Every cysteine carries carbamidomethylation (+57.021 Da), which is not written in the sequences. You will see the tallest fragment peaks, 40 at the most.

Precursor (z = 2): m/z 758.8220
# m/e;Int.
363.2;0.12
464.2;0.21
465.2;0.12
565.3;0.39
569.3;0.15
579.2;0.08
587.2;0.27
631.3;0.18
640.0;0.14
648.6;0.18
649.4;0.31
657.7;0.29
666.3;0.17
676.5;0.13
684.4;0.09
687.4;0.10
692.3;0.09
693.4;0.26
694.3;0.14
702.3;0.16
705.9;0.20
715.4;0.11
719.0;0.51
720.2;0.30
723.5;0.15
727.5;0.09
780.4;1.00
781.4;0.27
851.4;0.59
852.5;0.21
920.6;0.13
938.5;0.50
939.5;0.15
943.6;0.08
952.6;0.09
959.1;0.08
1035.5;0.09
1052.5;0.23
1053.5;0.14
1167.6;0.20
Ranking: {"SDFDNSASQTTSEK": "99%"}
Mods: none
Molecular formula: C60H93N17O29
Mass error: -2.0 ppm
Intensity explained: 55%
Backbone bonds with an ion: 10 of 13
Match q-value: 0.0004
Protein match: Uncharacterized protein (mhp487, Q600G8)
Measured neutral mass: 1515.629 Da
Specificity: one end was not made by the enzyme
Stretches of unproven order: D2-F3, S12-K14
Fragment matches:
  363.2 y3
  464.2 y4
  565.3 y5
  693.4 y6
  780.4 y7
  851.4 y8
  938.5 y9
  1052.5 y10
  1167.6 y11
  715.4 y13²⁺
  465.2 b4
  579.2 b5
  666.3 b6
  1035.5 b10-H2O or y10-NH3
  694.3 y6 M+1
  781.4 y7 M+1
  852.5 y8 M+1
  939.5 y9 M+1

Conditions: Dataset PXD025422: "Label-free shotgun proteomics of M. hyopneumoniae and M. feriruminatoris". Organisms in this study: Mesomycoplasma hyopneumoniae 232 and Mycoplasma feriruminatoris. Sample details: strain: 232; material: cells; medium: Hayflick medium without glucose with 0.5% sodium pyruvate; time: 48 h growth. The protease used was trypsin. Instrument = LTQ Orbitrap Velos; fragmentation = CID. Fragment tolerance: 0.5 m/z.